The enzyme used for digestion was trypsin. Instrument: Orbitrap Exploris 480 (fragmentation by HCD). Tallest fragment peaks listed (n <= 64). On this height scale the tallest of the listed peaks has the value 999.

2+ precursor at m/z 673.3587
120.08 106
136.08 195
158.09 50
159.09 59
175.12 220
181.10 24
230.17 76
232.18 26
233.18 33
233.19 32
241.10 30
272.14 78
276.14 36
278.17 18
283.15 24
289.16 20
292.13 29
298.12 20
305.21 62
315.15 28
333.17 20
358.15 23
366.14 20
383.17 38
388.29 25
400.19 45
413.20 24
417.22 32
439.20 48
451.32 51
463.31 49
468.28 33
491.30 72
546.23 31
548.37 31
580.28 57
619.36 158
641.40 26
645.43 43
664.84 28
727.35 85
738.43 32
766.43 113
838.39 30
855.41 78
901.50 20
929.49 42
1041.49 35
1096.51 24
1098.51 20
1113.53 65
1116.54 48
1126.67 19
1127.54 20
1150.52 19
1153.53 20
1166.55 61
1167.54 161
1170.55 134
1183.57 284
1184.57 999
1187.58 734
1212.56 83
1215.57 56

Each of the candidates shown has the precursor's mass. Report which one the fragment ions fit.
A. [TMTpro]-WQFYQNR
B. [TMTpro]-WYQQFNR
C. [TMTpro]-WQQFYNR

Answer: A

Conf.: 99%
Fragment matches: immonium F (120.08); immonium Y (136.08); y1-NH3 (158.09); immonium W (159.09); y1 (175.12); y2-NH3 (272.14); y2 (289.16); whole tag (305.21); y3-NH3 (400.19); y3 (417.22); int QFY (439.20); a1 (463.31); b1 (491.30); y4 (580.28); b2 (619.36); precursor-NH3++ (664.84); y5 (727.35); a3 (738.43); b3 (766.43); y6-NH3 (838.39); y6 (855.41); a4 (901.50); b4 (929.49)